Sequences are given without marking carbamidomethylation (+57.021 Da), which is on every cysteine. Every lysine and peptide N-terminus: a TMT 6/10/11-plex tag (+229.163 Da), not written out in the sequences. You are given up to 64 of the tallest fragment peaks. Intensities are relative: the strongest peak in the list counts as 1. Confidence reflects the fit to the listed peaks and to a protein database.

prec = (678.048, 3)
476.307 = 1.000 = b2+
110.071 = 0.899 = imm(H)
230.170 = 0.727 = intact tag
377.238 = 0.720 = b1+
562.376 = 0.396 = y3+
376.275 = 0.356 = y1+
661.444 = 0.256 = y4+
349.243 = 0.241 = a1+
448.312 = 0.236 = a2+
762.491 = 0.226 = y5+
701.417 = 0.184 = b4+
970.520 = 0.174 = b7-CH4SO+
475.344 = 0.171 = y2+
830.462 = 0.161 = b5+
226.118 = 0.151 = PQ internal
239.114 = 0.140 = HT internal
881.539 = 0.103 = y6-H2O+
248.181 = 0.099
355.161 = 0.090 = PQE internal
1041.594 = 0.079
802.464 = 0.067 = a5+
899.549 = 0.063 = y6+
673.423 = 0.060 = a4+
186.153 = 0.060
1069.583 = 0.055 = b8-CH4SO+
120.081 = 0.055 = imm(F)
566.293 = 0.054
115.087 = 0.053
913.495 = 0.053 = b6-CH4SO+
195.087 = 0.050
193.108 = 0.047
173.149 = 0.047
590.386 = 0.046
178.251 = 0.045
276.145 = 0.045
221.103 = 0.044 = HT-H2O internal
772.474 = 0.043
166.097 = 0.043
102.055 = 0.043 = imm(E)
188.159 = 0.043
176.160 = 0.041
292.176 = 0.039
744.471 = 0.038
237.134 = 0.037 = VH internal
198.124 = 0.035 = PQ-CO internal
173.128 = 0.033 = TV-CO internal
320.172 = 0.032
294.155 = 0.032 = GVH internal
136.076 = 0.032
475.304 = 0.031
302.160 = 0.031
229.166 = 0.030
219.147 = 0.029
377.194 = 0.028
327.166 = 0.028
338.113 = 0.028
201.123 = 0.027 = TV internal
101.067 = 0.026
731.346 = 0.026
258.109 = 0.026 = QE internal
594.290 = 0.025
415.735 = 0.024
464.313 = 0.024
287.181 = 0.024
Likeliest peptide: FVPQEM(+15.99)GVHTVSVK (prob. 99%)
Molecular formula: C86[13C]8H152N20[15N]2O25S
Monoisotopic mass: 2031.1229 Da
Matched intensity: 84%
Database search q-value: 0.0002
Source protein: Filamin-B (FLNB, O75369)
Observed mass: 2031.122 Da

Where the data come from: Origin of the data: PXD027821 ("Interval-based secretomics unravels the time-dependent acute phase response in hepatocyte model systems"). Species sampled: Homo sapiens. Recorded for this sample: material: secretome (cell culture supernatant). Digestion protease: trypsin. Analysis was carried out on Q Exactive.